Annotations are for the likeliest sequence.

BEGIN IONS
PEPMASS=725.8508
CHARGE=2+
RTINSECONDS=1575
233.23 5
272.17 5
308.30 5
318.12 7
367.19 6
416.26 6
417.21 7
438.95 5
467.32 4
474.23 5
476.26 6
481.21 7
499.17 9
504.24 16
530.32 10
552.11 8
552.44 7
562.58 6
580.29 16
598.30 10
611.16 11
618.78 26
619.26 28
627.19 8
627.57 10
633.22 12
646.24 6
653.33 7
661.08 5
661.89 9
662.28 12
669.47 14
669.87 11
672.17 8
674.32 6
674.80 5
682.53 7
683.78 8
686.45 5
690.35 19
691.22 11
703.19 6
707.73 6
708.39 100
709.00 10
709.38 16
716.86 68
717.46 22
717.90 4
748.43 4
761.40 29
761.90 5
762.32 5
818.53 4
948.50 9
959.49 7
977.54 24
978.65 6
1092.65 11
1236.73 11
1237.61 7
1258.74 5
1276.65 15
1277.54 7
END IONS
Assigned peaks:
m/z 438.95: y7 2+
m/z 474.23: b5
m/z 504.24: y4
m/z 619.26: y11 2+
m/z 633.22: y5
m/z 669.47: y12 2+
m/z 690.35: b7
m/z 716.86: parent-H2O 2+
m/z 761.40: y6
m/z 818.53: b8
m/z 959.49: y8-H2O
m/z 977.54: y8
m/z 978.65: y8 M+1
m/z 1092.65: y9
m/z 1236.73: y11
m/z 1237.61: y11 M+1
m/z 1258.74: b12-H2O
m/z 1276.65: b12
m/z 1277.54: b12 M+1
Proposed sequence: LTGSDTDKETLDR - confident
PTMs: none
Precursor mass error: -5.3 ppm
Cleavages seen: 9 of 12
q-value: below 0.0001
Organism: Prymnesium parvum
Residues whose order the peaks leave open: G3-S4, T10-D12

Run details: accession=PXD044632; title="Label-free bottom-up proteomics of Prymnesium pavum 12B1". Sample organism: Prymnesium parvum. Sample details: strain: 12B1; material: lyophilized cell pellet; extract: tryptic peptides (urea/SDS lysate). Protease used: trypsin. Data were collected with CID fragmentation on Orbitrap Fusion. Fragment masses are of low resolution, good to about 0.5 m/z.